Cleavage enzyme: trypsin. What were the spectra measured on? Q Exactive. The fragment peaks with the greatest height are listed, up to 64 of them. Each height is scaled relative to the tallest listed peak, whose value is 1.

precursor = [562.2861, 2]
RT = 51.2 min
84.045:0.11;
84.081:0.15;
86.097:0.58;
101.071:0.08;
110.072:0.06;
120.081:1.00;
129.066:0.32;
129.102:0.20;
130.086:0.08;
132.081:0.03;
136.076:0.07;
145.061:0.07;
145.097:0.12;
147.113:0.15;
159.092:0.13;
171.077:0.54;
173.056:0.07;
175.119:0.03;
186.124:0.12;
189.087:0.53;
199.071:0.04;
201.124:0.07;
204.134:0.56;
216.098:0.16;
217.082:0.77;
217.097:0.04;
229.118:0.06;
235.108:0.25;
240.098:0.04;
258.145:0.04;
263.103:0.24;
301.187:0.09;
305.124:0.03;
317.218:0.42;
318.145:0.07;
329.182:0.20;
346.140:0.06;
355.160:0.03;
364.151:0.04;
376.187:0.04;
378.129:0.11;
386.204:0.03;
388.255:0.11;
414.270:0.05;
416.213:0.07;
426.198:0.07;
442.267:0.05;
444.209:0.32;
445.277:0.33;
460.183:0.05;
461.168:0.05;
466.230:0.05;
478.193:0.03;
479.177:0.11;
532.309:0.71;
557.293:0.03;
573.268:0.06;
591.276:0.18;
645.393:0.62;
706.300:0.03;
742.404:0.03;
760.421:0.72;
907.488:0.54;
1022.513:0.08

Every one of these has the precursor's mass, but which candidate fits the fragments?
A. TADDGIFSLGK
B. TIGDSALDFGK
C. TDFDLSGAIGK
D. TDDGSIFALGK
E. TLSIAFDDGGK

Answer: C (TDFDLSGAIGK).

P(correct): 99%
Matched peaks:
120.081  F immonium
217.082  b2+
760.421  y8+
532.309  y6+
645.393  y7+
86.097  L/I immonium
204.134  y2+
907.488  y9+
189.087  a2+
317.218  y3+
445.277  y5+
129.066  GA internal
235.108  DF-CO internal
263.103  DF internal
129.102  y1-H2O+
329.182  LSGA internal
216.098  SGA internal
84.081  K-NH3 immonium
147.113  y1+
186.124  y2-H2O+
388.255  y4+
479.177  b4+
378.129  DFD internal
101.071  GA-CO internal
130.086  y1-NH3+
1022.513  y10+
201.124  LS internal
145.061  SG internal
229.118  DL internal
346.140  b3-H2O+
461.168  b4-H2O+
364.151  b3+
199.071  b2-H2O+
376.187  FDL internal
258.145  y6-NH3++
742.404  y8-H2O+